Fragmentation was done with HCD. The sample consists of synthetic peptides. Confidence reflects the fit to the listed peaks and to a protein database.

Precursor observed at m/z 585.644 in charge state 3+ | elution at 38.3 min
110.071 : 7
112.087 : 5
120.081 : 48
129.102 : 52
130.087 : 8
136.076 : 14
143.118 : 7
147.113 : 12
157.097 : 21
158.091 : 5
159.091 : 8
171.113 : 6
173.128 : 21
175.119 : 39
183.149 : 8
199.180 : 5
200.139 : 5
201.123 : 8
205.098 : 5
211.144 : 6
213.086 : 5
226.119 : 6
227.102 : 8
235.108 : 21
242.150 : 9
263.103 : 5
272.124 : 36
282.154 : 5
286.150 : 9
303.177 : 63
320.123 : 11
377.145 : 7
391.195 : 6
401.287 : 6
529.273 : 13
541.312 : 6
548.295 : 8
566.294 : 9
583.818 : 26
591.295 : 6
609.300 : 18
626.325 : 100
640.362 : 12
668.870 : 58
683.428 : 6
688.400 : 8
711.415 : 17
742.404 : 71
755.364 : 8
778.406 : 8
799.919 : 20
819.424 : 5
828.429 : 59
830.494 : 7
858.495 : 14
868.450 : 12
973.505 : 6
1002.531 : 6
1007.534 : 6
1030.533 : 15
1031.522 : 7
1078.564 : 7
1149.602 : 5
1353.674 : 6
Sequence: VGDFGLAARLEPPEQR 0.99
Formula: C77H123N23O24
Matched intensity: 76%
Bond coverage: 13 of 15
Measured neutral mass: 1753.910 Da
Stretches of unproven order: A8-R9, P13-E14
Assignments: immonium R-NH3 112.087 | immonium F 120.081 | a2 129.102 | internal GL-CO 143.118 | b2 157.097 | y1-NH3 158.091 | internal GL 171.113 | y1 175.119 | internal FG 205.098 | internal EP 227.102 | internal DF-CO 235.108 | internal GLA 242.150 | internal DF 263.103 | b3 272.124 | y2-NH3 286.150 | y2 303.177 | internal GDF 320.123 | internal GDFG 377.145 | y4 529.273 | y9 2+ 548.295 | y10 2+ 583.818 | y5-NH3 609.300 | y5 626.325 | y11 2+ 640.362 | y12 2+ 668.870 | y13 2+ 742.404 | y6 755.364 | y14 2+ 799.919 | y15-H2O 2+ 819.424 | y15 2+ 828.429 | y7 868.450 | y8-NH3 1007.534 | y9-NH3 1078.564 | y10-NH3 1149.602